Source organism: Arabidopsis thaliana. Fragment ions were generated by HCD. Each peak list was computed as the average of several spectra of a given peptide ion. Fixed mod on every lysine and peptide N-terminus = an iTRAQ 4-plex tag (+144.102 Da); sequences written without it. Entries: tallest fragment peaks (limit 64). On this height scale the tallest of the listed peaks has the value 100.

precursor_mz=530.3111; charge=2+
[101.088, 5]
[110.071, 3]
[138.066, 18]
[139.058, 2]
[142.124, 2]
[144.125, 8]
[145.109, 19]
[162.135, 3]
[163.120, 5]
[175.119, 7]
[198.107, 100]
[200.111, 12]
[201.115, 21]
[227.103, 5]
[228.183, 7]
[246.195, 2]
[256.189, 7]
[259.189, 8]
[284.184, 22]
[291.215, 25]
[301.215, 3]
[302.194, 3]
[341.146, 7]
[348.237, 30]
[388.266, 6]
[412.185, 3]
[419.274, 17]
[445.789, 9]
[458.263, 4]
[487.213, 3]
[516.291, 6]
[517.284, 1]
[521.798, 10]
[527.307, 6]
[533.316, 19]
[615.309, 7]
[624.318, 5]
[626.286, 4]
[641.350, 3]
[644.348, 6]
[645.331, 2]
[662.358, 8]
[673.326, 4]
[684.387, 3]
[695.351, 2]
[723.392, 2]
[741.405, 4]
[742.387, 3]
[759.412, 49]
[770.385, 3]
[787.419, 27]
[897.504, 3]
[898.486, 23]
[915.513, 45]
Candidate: RPENAGK - high
Modifications: only the fixed ones
Molecular formula: C39[13C]6H78N14[15N]2O13
Calculated monoisotopic mass: 1058.6076 Da
Intensity explained: 36%
Backbone bonds with an ion: 6 of 6
Residues the ladder does not order: none
Labelled peaks: 145.109 cleaved tag; 291.215 y1; 341.146 internal PEN; 348.237 y2; 412.185 internal PENA; 419.274 y3; 516.291 y4-NH3; 521.798 precursor-NH3++; 527.307 b3; 533.316 y4; 624.318 b4-NH3; 641.350 b4; 644.348 y5-H2O; 645.331 y5-NH3; 662.358 y5; 741.405 y6-H2O; 742.387 y6-NH3; 759.412 y6